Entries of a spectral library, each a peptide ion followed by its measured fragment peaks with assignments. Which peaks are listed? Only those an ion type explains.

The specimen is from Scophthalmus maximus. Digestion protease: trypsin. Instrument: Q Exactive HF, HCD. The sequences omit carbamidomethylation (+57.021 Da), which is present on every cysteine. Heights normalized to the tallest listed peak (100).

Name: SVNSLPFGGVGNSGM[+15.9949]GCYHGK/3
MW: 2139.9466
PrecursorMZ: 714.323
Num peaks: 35
110.071 6 immonium H
120.080 12 immonium F
129.102 21 y1-18
136.076 9 immonium Y
147.113 6 y1
159.113 61 a2
184.072 8 internal NS-18
187.108 25 b2
202.082 14 internal NS
204.135 8 y2
217.134 12 internal PF-28
245.127 5 internal PF
283.143 4 b3-18
297.157 10 internal NSL-18
301.151 12 b3
315.167 10 internal NSL
341.193 8 y3
359.172 10 internal PFGG
370.172 25 b4-18
388.183 14 b4
483.258 14 b5-18
698.788 11 y14^2+
721.312 7 y6
772.331 11 y15^2+
788.852 35 y16-64^2+
811.843 9 y16-18^2+
812.345 15 y16-17^2+
820.851 100 y16^2+
877.396 10 y17^2+
977.934 5 y19^2+
1012.397 6 y9
1119.462 5 y11-64
1183.463 16 y11
1396.567 7 y14
1640.698 5 y16
Estimated probability: 0.99

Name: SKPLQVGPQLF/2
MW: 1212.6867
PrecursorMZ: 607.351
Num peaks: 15
120.081 92 immonium F
166.086 72 y1
198.123 22 b2-18
216.133 55 b2
279.170 36 y2
283.138 20 internal GPQ
396.221 18 internal GPQL
438.269 15 internal PLQV
468.264 16 b9^2+
561.301 16 y5
660.361 17 y6
710.406 23 b7
935.532 100 b9
998.567 30 y9
1048.596 23 b10
Estimated probability: 0.99

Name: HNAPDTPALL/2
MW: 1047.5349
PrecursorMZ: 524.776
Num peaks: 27
110.071 10 immonium H
132.102 18 y1
141.102 4 internal AP-28
157.133 5 internal AL-28
169.097 13 internal AP
185.128 3 internal AL
245.186 23 y2
252.109 7 b2
282.181 5 internal PAL
305.135 5 b3-18
309.635 3 b6-18^2+
318.639 6 b6^2+
323.146 14 b3
358.162 21 b7-18^2+
367.167 21 b7^2+
393.682 3 b8-18^2+
402.686 9 b8^2+
413.277 7 y4
535.226 8 b5
618.263 27 b6-18
636.273 50 b6
776.368 12 a8
786.350 9 b8-18
787.342 8 b8-17
804.362 100 b8
889.451 4 a9
917.448 13 b9
Estimated probability: 0.99